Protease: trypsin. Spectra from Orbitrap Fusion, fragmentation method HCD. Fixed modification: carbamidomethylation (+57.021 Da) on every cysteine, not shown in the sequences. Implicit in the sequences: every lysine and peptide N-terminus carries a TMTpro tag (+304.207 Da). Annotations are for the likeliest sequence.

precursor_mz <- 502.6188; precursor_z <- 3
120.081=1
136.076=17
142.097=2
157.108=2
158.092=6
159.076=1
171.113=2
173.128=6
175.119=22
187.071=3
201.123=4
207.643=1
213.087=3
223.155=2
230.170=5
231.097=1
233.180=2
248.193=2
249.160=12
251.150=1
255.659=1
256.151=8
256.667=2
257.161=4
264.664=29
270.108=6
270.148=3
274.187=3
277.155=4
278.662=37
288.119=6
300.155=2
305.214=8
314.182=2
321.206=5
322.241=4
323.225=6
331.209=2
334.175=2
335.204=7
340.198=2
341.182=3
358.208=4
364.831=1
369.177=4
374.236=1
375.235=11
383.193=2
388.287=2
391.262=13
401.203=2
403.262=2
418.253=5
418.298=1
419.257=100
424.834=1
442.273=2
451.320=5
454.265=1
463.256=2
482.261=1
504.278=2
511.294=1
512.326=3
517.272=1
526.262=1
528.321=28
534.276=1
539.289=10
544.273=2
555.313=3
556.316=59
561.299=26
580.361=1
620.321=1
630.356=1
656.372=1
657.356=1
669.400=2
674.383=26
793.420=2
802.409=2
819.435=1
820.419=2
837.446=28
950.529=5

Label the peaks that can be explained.
175.119 y1 +R; 274.187 y2 +V; 375.235 y3 +T; 504.278 y4 +E; 561.299 y5 +G; 674.383 y6 +L; 837.446 y7 +Y; 950.529 y8 +L; 419.257 b1 +N; 556.316 b2 +H; 278.662 b2(2+); 669.400 b3 +L; 335.204 b3(2+); 157.108 y1-H2O; 158.092 y1-NH3; 257.161 y2-NH3; 358.208 y3-NH3; 544.273 y5-NH3; 656.372 y6-H2O; 657.356 y6-NH3; 819.435 y7-H2O; 820.419 y7-NH3; 539.289 b2-NH3; 270.148 b2-NH3(2+); 391.262 a1; 528.321 a2; 159.076 int. GE-CO; 171.113 int. LG; 173.128 int. TV-CO; 187.071 int. GE; 201.123 int. TV; 213.087 int. ET-H2O; 223.155 int. HL-CO; 231.097 int. ET; 249.160 int. LY-CO; 251.150 int. HL; 270.108 int. GET-H2O; 277.155 int. LY; 288.119 int. GET; 300.155 int. LGE; 334.175 int. YLG; 401.203 int. LGET; 136.076 immonium Y; 305.214 cleaved tag

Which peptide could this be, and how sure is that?
1) NHLYLGETVR, 0.99

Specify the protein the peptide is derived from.
Trafficking protein particle complex subunit 14 (Trappc14, A0A0G2KAX2), residues 36 to 45.

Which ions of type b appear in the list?
b1, b2 and b3.

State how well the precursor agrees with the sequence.
The expected m/z is 502.6180, making the error +1.5 ppm.

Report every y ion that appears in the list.
y1, y2, y3, y4, y5, y6, y7 and y8.